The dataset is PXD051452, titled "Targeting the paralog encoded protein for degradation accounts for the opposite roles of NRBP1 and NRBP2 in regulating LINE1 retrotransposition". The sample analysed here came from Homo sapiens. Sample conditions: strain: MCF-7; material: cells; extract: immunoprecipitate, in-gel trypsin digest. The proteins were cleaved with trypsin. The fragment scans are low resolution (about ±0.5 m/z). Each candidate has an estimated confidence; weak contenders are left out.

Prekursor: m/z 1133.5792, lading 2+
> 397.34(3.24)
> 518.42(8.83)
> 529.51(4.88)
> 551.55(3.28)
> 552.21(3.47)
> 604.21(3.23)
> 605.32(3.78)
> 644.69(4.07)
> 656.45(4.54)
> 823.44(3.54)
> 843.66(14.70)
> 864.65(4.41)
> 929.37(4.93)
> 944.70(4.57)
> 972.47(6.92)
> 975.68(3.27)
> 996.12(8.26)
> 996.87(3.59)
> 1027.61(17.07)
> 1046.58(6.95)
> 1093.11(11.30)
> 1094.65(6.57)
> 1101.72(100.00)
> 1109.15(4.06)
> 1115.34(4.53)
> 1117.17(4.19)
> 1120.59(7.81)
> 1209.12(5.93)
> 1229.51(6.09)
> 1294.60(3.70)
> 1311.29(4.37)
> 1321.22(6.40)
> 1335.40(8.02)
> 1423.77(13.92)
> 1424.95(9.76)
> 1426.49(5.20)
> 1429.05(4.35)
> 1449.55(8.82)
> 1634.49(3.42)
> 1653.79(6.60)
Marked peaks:
  551.55 y4
  864.65 y7
  1094.65 y9
  1423.77 y12
  1027.61 y17 2+
  972.47 b8
  605.32 y5-NH3
  975.68 y8-H2O
  1424.95 y12 isotope
ID: [Delta:H(2)C(2)]-ADLEM[Oxidation]QIESLTEELAYLKK
Probability: 0.40